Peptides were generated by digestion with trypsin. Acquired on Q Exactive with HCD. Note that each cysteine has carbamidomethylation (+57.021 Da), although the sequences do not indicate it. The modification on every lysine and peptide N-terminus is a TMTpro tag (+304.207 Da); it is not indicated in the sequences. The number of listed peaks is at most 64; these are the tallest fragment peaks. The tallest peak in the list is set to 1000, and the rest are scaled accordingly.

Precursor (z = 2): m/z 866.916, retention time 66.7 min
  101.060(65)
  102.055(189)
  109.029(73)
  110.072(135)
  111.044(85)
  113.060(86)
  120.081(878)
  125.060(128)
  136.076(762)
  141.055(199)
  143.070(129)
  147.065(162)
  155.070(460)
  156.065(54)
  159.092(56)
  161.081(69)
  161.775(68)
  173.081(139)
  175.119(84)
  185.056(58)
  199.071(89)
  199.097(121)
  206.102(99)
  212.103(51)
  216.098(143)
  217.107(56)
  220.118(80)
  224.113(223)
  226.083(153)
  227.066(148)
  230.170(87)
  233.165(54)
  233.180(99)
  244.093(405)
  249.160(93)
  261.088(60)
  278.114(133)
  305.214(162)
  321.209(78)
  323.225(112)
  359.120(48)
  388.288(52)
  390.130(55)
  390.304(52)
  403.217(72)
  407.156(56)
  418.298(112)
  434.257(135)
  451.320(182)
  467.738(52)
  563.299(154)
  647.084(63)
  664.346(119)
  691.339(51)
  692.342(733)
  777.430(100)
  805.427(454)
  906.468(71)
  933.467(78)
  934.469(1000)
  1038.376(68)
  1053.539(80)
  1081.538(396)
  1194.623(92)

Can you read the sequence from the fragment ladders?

The neutral mass of the precursor (m/z 866.916, 2+) is 1731.817 Da.

b-ion ladder, read starting at the N-terminus, from a single proton (1.007):
b1 434.257: +433.250 = E with the terminal +304.21
b2 563.299: +129.042 = E
b3 692.342: +129.043 = E
b4 805.427: +113.085 = L/I
b5 934.469: +129.042 = E
b6 1081.538: +147.069 = F
b7 1194.623: +113.085 = L/I
Gap between the last b ion and the whole peptide (MH+, less water): 520.19 = a gap of unknown composition

That gives EEELEFL<520.19>; these steps do not settle the rest. I and L are not distinguished.

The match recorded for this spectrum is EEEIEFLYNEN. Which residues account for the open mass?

- YNEN: calculated 520.192, observed 520.19
Peptide mass: 1731.816 Da (calculated).

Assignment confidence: near certain, 99%
Assigned peaks: b1 +E 434.26, b2 +E 563.30, b3 +E 692.34, b4 +I 805.43, b5 +E 934.47, b6 +F 1081.54, b7 +L 1194.62, y2-H2O 244.09, y3-NH3 359.12, a3 664.35, a4 777.43, a5 906.47, a6 1053.54, int YN 278.11, int YNE 407.16, E immonium 102.06, F immonium 120.08, Y immonium 136.08, cleaved tag 305.21